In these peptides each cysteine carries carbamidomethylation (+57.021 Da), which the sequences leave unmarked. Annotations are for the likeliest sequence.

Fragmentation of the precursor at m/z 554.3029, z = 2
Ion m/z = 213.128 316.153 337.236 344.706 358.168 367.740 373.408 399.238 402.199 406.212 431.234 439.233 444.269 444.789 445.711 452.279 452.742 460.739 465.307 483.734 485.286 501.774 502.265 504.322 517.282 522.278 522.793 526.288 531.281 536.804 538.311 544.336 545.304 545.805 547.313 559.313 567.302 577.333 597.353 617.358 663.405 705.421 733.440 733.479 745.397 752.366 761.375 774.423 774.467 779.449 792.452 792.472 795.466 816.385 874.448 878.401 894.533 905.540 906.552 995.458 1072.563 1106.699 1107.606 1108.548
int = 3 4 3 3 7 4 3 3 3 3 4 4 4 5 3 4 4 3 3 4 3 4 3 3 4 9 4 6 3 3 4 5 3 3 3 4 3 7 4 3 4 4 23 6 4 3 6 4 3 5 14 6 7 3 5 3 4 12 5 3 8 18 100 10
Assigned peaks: 705.421: y6, 792.452: y7, 905.540: y8, 316.153: b3, 531.281: b5, 761.375: b7, 559.313: y5-H2O, 444.269: y8-H2O++
Suggested sequence: SDLSKETLSK
Estimated confidence: near certain
Calculated monoisotopic mass: 1106.5819 Da
Precursor error: +8.4 ppm
Explained intensity: 12%
Cleavages seen: 5 of 9
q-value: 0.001
Source protein: Protein OBERON 3 (OBE3, Q94B71)
Location: 359-368
Observed mass: 1106.591 Da
Residues whose order the peaks leave open: S1-D2, E6-T7, L8-K10

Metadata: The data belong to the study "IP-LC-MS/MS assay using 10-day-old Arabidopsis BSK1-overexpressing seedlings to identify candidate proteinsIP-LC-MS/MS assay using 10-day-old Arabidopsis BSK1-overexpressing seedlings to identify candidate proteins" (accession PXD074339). Sample from Arabidopsis thaliana. For digestion, trypsin was used. Spectra were acquired by CID fragmentation; the instrument was timsTOF Pro.